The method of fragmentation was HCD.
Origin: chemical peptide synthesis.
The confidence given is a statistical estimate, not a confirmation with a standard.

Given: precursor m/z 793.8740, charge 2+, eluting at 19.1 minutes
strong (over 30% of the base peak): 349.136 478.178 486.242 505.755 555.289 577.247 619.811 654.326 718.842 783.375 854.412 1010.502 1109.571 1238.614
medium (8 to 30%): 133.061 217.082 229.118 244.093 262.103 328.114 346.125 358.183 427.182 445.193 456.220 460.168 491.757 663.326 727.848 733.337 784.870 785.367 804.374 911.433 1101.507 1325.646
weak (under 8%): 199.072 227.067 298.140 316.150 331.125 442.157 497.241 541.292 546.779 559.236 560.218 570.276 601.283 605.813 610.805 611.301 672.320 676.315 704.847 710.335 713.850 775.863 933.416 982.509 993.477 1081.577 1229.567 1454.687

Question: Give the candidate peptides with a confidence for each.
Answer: NSRQPAEAGVVESEN
Confidence: high

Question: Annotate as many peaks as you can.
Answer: 133.061: y1 | 199.072: ES-H2O internal | 217.082: ES internal | 229.118: VE internal | 244.093: y2-H2O | 262.103: y2 | 298.140: PAE internal | 316.150: VES internal | 328.114: ESE-H2O internal | 331.125: y3-H2O | 346.125: ESE internal | 349.136: y3 | 358.183: b3 | 445.193: VESE internal | 456.220: b9(2+) | 460.168: y4-H2O | 478.178: y4 | 486.242: b4 | 497.241: b10-NH3(2+) | 505.755: b10(2+) | 546.779: b11-NH3(2+) | 555.289: b11(2+) | 559.236: y5-H2O | 560.218: y5-NH3 | 577.247: y5 | 610.805: b12-H2O(2+) | 611.301: b12-NH3(2+) | 619.811: b12(2+) | 654.326: b6 | 663.326: b13(2+) | 676.315: y6 | 718.842: b14-H2O(2+) | 727.848: b14(2+) | 733.337: y7 | 783.375: b7 | 784.870: precursor-H2O(2+) | 785.367: precursor-NH3(2+) | 804.374: y8 | 854.412: b8 | 911.433: b9 | 933.416: y9 | 982.509: a10 | 993.477: b10-NH3 | 1010.502: b10 | 1081.577: a11 | 1101.507: y11 | 1109.571: b11 | 1229.567: y12 | 1238.614: b12 | 1325.646: b13 | 1454.687: b14

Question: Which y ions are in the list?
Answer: y1, y2, y3, y4, y5, y6, y7, y8, y9, y11 and y12.

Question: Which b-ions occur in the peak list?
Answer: b3, b4, b6, b7, b8, b9, b10, b11, b12, b13 and b14.

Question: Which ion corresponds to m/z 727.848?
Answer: The peak at m/z 727.848 is assigned to b14(2+), which represents the first 14 residues (NSRQPAEAGVVESE), charge 2+.

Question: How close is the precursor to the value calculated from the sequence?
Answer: Calculation gives m/z 793.8739, hence an error of +0.1 ppm.